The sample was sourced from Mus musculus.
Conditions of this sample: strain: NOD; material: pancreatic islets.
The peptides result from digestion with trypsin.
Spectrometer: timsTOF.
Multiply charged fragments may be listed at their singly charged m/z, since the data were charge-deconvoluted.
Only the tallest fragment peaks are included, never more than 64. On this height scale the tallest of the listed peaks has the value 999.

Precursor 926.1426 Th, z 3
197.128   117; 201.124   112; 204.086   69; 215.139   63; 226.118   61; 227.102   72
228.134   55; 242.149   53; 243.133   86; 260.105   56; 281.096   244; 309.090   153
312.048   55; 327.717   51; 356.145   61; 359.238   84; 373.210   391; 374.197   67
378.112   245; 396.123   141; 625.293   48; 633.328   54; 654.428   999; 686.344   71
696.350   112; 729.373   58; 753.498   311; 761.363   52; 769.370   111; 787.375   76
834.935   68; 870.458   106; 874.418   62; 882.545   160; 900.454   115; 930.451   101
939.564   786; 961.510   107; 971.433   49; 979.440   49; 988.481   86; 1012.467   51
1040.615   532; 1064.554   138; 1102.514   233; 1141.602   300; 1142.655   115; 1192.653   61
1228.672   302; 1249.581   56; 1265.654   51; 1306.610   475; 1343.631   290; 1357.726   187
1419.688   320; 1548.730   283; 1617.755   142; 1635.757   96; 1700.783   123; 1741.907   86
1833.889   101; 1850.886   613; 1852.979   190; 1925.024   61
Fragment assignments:
* 359.238 = y3
* 654.428 = y6
* 327.717 = y6^2
* 753.498 = y7
* 882.545 = y8
* 939.564 = y9
* 1040.615 = y10
* 1228.672 = y12
* 1357.726 = y13
* 787.375 = b6
* 900.454 = b7
* 1102.514 = b9
* 1249.581 = b10
* 625.293 = b10^2
* 1306.610 = b11
* 1419.688 = b12
* 1548.730 = b13
* 1635.757 = b14
* 1012.467 = b18^2
* 769.370 = b6-H2O
* 1617.755 = b14-H2O
* 197.128 = int. VP
* 201.124 = int. LS
* 215.139 = int. EL-CO
* 243.133 = int. EL
Potential peptides:
#1 KTFSH[Carbamidomethyl]ELSDFGLESTTGEVPVVAIR (prob. 0.40)
#2 [Carbamidomethyl]-KTFSHELSDFGLESTTGEVPVVAIR (prob. 0.10)
#3 K[Carbamidomethyl]TFSHELSDFGLESTTGEVPVVAIR (prob. 0.10)
#4 KTFSHE[Carbamidomethyl]LSDFGLESTTGEVPVVAIR (prob. 0.05)
#5 anything else (prob. 0.35)
The site of the modification is ambiguous.